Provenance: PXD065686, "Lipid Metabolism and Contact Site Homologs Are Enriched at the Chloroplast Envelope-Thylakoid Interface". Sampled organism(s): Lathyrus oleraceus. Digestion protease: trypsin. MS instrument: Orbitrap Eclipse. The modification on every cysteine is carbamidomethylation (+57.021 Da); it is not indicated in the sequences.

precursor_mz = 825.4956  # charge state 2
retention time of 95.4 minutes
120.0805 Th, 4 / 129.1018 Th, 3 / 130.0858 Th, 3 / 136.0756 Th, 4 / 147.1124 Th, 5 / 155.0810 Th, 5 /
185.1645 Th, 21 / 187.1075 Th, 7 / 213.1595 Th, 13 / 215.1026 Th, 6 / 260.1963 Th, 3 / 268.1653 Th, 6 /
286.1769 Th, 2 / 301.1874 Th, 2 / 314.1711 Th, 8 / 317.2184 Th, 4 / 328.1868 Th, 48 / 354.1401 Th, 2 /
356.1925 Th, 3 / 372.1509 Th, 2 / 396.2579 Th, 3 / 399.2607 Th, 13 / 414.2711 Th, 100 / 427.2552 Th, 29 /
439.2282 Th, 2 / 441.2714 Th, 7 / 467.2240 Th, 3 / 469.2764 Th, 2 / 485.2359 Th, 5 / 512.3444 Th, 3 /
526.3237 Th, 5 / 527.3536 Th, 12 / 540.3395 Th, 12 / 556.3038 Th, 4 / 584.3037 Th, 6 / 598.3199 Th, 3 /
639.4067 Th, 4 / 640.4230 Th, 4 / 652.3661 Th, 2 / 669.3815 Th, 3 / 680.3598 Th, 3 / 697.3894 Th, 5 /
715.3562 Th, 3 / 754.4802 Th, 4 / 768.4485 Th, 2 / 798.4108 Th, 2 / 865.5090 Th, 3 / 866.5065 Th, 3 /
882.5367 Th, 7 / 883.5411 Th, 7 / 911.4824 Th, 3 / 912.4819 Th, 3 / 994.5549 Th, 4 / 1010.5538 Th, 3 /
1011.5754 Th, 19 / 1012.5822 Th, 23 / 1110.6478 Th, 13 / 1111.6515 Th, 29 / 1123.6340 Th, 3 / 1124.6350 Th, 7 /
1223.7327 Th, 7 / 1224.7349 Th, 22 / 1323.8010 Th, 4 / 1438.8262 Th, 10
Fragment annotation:
  147.1124 y1 +K
  260.1963 y2 +I
  317.2184 y3 +G
  414.2711 y4 +P
  527.3536 y5 +I
  754.4802 y7 +NI
  882.5367 y8 +Q
  1011.5754 y9 +E
  1110.6478 y10 +V
  1223.7327 y11 +L
  213.1595 b2 +IV
  328.1868 b3 +D
  427.2552 b4 +V
  540.3395 b5 +L
  639.4067 b6 +V
  768.4485 b7 +E
  1010.5538 b9 +QN
  1123.6340 b10 +I
  129.1018 y1-H2O
  130.0858 y1-NH3
  396.2579 y4-H2O
  865.5090 y8-NH3
  994.5549 y9-NH3
  185.1645 a2
  399.2607 a4
  512.3444 a5
  155.0810 int. PG
  187.1075 int. VD-CO
  215.1026 int. VD
  268.1653 int. IPG
  314.1711 int. VDV
  354.1401 int. EQN-H2O
  356.1925 int. QNI
  372.1509 int. EQN
  441.2714 int. VLVE
  469.2764 int. QNII
  485.2359 int. EQNI
  866.5065 y8-NH3 isotope
  883.5411 y8 isotope
  1012.5822 y9 isotope
Best hit: IVDVLVEQNIIPGIK
Match probability: 99%
Other candidates: none close
Theoretical neutral mass: 1648.9764 Da
Error: +0.2 ppm
Matched intensity: 76%
Bonds covered: 13 of 14
Measured neutral mass: 1648.977 Da
Residues the ladder does not order: I1-V2